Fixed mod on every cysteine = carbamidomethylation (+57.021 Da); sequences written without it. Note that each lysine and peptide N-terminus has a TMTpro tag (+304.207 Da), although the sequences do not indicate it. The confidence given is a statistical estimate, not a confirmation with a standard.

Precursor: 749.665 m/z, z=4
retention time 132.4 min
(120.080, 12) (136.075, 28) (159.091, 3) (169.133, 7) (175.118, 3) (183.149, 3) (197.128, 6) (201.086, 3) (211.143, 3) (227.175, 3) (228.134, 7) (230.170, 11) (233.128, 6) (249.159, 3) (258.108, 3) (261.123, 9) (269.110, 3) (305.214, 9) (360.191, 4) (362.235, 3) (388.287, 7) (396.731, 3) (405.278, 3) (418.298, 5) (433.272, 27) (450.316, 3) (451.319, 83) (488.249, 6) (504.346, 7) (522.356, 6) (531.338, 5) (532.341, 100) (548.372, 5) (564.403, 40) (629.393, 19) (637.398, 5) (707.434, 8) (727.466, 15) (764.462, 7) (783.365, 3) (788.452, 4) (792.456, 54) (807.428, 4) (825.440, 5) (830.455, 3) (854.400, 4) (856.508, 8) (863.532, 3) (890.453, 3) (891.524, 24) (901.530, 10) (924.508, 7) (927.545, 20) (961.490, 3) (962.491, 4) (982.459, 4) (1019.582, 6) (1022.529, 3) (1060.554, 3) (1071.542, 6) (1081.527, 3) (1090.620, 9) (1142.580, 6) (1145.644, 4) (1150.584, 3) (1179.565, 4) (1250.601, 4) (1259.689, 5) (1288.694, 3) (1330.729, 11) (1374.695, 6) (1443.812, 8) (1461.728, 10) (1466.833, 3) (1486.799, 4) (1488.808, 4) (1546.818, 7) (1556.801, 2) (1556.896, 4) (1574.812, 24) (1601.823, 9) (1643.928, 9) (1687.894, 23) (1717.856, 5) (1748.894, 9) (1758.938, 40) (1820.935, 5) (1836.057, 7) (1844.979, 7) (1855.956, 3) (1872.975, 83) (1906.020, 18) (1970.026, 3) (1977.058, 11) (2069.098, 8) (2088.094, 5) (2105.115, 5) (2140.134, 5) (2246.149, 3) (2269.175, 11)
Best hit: GAVPYVQAFDSLLANPVAEYLK and a sodium ion in place of a proton (+21.982 Da), position not fixed by the fragments
Confidence: highly likely, 90%
Protein: Adenylyl cyclase-associated protein 1 (Cap1, P40124); Residues: 38-59; Taxon: Mus musculus; Observed mass: 2994.631 Da
Fragment matches:
m/z 120.080: F immonium
m/z 136.075: Y immonium
m/z 169.133: internal VP-CO
m/z 197.128: internal VP
m/z 201.086: internal AE
m/z 227.175: internal LL
m/z 228.134: internal VQ
m/z 233.128: internal PY-CO
m/z 261.123: internal PY
m/z 305.214: whole tag
m/z 360.191: internal VPY
m/z 362.235: b1
m/z 405.278: a2
m/z 433.272: b2
m/z 451.319: y1
m/z 488.249: internal PYVQ
m/z 504.346: a3
m/z 532.341: b3
m/z 564.403: y2
m/z 629.393: b4
m/z 727.466: y3
m/z 764.462: a5
m/z 792.456: b5
m/z 856.508: y4
m/z 863.532: a6
m/z 891.524: b6
m/z 927.545: y5
m/z 1019.582: b7
m/z 1090.620: b8
m/z 1374.695: b10
m/z 1461.728: b11
m/z 1546.818: a12
m/z 1556.801: b12-H2O
m/z 1574.812: b12
m/z 1687.894: b13
m/z 1758.938: b14
m/z 1844.979: a15
m/z 1855.956: b15-NH3
m/z 1872.975: b15
m/z 1906.020: y14
m/z 1970.026: b16
m/z 1977.058: y15
m/z 2069.098: b17
m/z 2088.094: y16-NH3
m/z 2105.115: y16
m/z 2140.134: b18
m/z 2269.175: b19

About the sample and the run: Sample organism: Mus musculus. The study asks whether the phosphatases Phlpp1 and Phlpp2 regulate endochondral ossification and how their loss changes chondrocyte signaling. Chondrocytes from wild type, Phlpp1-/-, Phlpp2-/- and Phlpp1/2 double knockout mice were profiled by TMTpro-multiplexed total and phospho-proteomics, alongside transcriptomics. Recorded for this sample: material: chondrocytes; extract: total protein (unenriched); fraction: 03. Enzyme: trypsin. The spectra were recorded on Orbitrap Fusion Lumos.